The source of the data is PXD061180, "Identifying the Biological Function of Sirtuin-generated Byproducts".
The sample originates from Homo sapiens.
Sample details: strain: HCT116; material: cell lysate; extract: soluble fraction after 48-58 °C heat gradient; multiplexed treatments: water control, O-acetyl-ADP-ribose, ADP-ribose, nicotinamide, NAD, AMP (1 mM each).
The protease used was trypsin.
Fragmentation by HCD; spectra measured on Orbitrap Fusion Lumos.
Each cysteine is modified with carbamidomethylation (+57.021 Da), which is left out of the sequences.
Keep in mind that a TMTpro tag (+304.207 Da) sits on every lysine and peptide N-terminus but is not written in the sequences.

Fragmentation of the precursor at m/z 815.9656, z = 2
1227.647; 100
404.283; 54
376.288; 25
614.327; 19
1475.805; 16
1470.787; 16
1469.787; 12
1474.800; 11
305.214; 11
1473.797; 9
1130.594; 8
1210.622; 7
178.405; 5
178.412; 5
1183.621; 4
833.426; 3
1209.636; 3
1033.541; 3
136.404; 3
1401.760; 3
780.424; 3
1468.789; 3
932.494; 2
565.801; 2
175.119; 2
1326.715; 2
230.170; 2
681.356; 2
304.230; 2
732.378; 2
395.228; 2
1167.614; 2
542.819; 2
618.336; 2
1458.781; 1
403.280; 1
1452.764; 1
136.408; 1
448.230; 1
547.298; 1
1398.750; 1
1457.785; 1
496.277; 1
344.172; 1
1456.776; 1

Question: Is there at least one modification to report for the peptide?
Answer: Nope.

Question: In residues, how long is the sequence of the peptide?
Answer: 12 amino acid residues.

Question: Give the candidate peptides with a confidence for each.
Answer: VPPTVTNAVSWR
Confidence: 99%

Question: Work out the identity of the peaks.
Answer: 1227.647 y(11) | 404.283 b(1) | 376.288 a(1) | 614.327 y(11)++ | 305.214 whole tag | 1130.594 y(10) | 1210.622 y(11)-NH3 | 833.426 y(7) | 1209.636 y(11)-H2O | 1033.541 y(9) | 932.494 y(8) | 565.801 y(10)++ | 175.119 y(1) | 732.378 y(6) | 395.228 int(PPTV) | 618.336 y(5) | 448.230 y(3) | 547.298 y(4) | 496.277 int(PPTVT) | 344.172 y(2)-NH3

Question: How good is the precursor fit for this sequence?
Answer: Since the calculated m/z is 815.9654, the error works out to +0.2 ppm.

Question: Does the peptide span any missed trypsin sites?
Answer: No missed sites.

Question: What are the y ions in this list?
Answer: y1, y3, y4, y5, y6, y7, y8, y9, y10 and y11.

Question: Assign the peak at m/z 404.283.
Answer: Peak at m/z 404.283, assigned b(1): the first residue (V), charge 1+.